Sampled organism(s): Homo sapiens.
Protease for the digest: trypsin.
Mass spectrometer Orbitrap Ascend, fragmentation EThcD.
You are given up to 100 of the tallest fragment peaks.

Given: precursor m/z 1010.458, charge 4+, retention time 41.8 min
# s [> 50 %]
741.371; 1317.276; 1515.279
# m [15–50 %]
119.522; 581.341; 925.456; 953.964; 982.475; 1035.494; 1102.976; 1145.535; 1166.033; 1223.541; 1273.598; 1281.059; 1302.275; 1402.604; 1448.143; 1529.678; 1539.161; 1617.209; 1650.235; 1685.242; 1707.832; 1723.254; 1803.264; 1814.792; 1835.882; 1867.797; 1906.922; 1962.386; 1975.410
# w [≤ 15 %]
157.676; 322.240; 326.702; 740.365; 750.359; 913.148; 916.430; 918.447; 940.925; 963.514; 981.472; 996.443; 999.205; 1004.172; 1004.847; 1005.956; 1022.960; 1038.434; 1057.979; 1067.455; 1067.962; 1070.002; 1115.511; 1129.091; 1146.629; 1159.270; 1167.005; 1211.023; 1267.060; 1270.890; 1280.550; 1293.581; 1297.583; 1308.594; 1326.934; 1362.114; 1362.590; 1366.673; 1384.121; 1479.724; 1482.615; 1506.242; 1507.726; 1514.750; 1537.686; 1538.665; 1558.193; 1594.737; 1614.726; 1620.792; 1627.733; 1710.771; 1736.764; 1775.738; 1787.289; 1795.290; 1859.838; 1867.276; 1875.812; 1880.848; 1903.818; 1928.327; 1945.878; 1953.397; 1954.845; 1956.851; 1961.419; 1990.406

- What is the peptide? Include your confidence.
  [TMTpro]-C[Carbamidomethyl]VC[Carbamidomethyl]SPGYQLHPSQAYC[Carbamidomethyl]TDDNEC[Carbamidomethyl]LRDPC[Carbamidomethyl]K[TMTpro] (high, 99%)

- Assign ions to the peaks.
  1267.060 -> y18^2+, 1537.686 -> y22^2+, 1614.726 -> y24^2+, 963.514 -> z5, 1479.724 -> z9, 740.365 -> z9^2+, 1594.737 -> z10, 1067.455 -> z14^2+, 1102.976 -> z15^2+, 1167.005 -> z16^2+, 1384.121 -> z20^2+, 1448.143 -> z21^2+, 1529.678 -> z22^2+, 1558.193 -> z23^2+, 1650.235 -> z25^2+, 581.341 -> c2, 741.371 -> c3, 925.456 -> c5, 982.475 -> c6, 1145.535 -> c7, 1273.598 -> c8, 1620.792 -> c11, 1707.832 -> c12, 1835.882 -> c13, 918.447 -> c13^2+, 1906.922 -> c14, 953.964 -> c14^2+, 1035.494 -> c15^2+, 1115.511 -> c16^2+, 1166.033 -> c17^2+, 1223.541 -> c18^2+, 1281.059 -> c19^2+, 1402.604 -> c21^2+, 1482.615 -> c22^2+, 1539.161 -> c23^2+, 1617.209 -> c24^2+, 1723.254 -> c26^2+, 1803.264 -> c27^2+, 1366.673 -> z8+1, 1710.771 -> z11+1, 981.472 -> c6-1, 1005.956 -> parent-18^4+, 1067.962 -> z14^2+ isotope